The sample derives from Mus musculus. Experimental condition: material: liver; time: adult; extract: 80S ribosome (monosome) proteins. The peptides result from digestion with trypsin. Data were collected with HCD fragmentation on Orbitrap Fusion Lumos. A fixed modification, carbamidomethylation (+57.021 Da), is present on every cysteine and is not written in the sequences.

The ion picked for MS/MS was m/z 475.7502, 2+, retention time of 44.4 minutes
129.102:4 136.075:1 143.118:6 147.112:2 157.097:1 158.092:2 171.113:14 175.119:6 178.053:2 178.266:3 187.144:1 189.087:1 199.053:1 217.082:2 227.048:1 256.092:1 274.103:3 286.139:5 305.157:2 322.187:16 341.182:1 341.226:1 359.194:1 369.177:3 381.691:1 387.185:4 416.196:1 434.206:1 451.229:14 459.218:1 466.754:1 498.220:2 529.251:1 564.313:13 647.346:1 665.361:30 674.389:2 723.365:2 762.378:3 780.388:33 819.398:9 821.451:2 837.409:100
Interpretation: IGDTIEFR
How sure: secure, 99%
Calculated monoisotopic mass: 949.4869 Da; Intensity explained: 90%; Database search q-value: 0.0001; Precursor neutral mass: 949.486 Da; Residues the ladder does not order: none
Peak annotations: a2 = 143.118, y1-NH3 = 158.092, b2 = 171.113, y1 = 175.119, internal-DT-CO = 189.087, internal-DT = 217.082, internal-GDT-H2O = 256.092, internal-GDT = 274.103, b3 = 286.139, y2-NH3 = 305.157, y2 = 322.187, a4 = 359.194, b4-H2O = 369.177, y6-H2O++ = 381.691, b4 = 387.185, y3-NH3 = 434.206, y3 = 451.229, y4 = 564.313, y5-H2O = 647.346, y5 = 665.361, y6-H2O = 762.378, y6 = 780.388, y7-H2O = 819.398, y7 = 837.409